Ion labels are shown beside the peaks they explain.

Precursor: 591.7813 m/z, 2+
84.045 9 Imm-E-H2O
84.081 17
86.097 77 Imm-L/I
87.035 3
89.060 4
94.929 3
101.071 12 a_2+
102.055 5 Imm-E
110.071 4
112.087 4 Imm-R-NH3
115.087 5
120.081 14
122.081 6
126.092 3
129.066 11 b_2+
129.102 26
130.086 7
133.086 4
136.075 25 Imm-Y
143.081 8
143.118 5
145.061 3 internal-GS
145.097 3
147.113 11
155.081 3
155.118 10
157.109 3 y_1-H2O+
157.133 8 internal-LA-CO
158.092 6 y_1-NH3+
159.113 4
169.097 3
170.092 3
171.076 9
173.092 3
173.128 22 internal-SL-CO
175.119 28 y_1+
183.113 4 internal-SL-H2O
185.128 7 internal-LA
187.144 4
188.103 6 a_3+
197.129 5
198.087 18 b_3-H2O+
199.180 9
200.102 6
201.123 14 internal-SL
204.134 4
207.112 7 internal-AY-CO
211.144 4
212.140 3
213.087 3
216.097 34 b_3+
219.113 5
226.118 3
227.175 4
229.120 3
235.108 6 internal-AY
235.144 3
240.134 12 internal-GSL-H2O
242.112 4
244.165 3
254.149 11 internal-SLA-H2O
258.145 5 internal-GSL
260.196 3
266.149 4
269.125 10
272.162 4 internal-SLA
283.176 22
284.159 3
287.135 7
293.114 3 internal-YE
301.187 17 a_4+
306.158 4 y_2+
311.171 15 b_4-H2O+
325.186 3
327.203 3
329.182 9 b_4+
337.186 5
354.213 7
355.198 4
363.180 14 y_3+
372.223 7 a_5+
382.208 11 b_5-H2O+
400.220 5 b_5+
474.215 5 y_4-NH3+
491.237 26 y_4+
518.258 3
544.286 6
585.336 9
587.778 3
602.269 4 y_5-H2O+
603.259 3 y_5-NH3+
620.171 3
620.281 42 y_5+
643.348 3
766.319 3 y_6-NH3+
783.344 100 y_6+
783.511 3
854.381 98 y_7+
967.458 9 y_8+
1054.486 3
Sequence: AGSLAYEQGMR, high, 99%
PTMs: none
Chemical formula: C49H79N15O17S
Monoisotopic mass: 1181.5499 Da
Matched intensity: 69%
Bond coverage: 9 of 10
Precursor neutral mass: 1181.548 Da
Stretches of unproven order: A1-G2

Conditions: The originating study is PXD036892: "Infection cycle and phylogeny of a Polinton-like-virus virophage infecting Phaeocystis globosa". Experimental condition: method: Q Exactive HF. Proteins were digested with trypsin. Fragmentation was carried out by HCD.